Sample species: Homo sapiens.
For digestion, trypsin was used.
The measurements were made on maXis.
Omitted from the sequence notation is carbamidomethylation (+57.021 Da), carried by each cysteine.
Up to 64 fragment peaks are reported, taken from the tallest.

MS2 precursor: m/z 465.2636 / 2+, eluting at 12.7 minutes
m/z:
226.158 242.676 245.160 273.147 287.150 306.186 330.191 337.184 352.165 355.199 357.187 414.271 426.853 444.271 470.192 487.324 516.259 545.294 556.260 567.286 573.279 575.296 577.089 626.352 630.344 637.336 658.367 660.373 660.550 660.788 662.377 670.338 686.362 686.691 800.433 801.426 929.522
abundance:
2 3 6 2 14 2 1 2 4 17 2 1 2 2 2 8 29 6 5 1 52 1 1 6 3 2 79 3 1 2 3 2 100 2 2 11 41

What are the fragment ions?
686.362  b6
658.367  a6
573.279  b5
929.522  precursor
516.259  b4
287.150  b2-NH3
626.352  y6
556.260  b5-NH3
414.271  y4

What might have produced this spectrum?
1. FRPDGLPK, very likely